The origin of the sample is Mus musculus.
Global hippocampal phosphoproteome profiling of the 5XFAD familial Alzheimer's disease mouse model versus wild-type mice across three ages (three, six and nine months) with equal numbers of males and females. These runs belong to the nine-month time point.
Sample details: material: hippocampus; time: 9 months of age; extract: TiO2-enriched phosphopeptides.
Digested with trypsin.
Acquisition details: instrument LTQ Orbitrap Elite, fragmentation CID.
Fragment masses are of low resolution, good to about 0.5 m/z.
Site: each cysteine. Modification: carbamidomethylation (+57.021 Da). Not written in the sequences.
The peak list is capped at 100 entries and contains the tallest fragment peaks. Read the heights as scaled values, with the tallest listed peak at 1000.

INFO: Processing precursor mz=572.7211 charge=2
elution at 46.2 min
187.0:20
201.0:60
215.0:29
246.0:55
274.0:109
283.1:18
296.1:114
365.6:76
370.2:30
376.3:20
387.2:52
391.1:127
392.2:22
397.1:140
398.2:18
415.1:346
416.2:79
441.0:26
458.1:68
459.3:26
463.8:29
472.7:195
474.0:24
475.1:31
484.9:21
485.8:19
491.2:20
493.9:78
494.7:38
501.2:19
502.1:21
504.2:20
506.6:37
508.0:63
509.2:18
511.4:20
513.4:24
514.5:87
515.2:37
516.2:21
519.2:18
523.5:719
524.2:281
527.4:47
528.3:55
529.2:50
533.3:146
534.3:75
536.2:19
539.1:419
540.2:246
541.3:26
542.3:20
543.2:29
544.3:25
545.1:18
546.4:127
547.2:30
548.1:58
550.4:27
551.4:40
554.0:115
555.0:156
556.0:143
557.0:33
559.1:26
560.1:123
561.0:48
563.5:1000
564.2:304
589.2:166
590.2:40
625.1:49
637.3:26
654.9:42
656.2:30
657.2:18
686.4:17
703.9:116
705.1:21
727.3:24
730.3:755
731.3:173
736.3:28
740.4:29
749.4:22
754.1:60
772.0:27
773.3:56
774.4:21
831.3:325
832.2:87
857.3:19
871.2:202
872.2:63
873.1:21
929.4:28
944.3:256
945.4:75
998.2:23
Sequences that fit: {"SWS[Phospho]DPTPM[Oxidation]K": "99%"}
Taxon: Mus musculus
Observed mass: 1143.428 Da
Peaks accounted for: 246.0 (a2), 274.0 (b2), 391.1 (y3), 392.2 (y3 13C), 441.0 (b3), 458.1 (b4-98), 459.3 (b4-98 13C), 475.1 (y4-17), 523.5 (precursor-98(2+)), 555.0 (b5-98), 563.5 (precursor-18(2+)), 589.2 (y5), 590.2 (y5 13C), 656.2 (b6-98), 754.1 (b6), 773.3 (y7-98), 774.4 (y7-98 13C), 871.2 (y7), 872.2 (y7 13C), 998.2 (b8)